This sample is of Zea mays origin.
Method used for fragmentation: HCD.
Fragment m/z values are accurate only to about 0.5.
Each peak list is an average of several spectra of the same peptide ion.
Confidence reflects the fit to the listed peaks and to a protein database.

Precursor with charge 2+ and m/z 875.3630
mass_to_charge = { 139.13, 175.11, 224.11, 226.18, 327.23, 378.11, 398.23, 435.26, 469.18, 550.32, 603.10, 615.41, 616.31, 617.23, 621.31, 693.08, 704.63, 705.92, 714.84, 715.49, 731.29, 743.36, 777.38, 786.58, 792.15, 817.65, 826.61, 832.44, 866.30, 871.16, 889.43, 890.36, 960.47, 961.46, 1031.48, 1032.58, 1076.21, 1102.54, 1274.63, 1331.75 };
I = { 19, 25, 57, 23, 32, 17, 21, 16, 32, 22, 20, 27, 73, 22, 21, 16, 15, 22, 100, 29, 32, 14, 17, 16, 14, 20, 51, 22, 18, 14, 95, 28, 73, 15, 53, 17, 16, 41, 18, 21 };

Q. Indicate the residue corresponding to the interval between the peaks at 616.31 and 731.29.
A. Gap: 114.98 | Match: aspartate (D) | Residue mass: 115.03

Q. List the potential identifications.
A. S[+79.9663]PGPGGDAAAGTDGGGGGGVR (prob. 99%)

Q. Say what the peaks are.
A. 175.11 -> y(1), 616.31 -> y(8), 731.29 -> y(9), 832.44 -> y(10), 889.43 -> y(11), 960.47 -> y(12), 1031.48 -> y(13), 1102.54 -> y(14), 1274.63 -> y(16), 1331.75 -> y(17), 714.84 -> y(18)++, 743.36 -> y(19)++, 792.15 -> y(20)++, 705.92 -> y(18)-H2O++, 224.11 -> b(3)-H3PO4, 378.11 -> b(5)-H3PO4, 435.26 -> b(6)-H3PO4, 550.32 -> b(7)-H3PO4, 621.31 -> b(8)-H3PO4, 826.61 -> precursor-H3PO4++, 866.30 -> precursor-H2O++, 617.23 -> y(8) M+1, 890.36 -> y(11) M+1, 961.46 -> y(12) M+1, 1032.58 -> y(13) M+1

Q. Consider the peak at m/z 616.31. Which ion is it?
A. m/z 616.31, ion y(8), the last 8 residues (GGGGGGVR), charge 1+.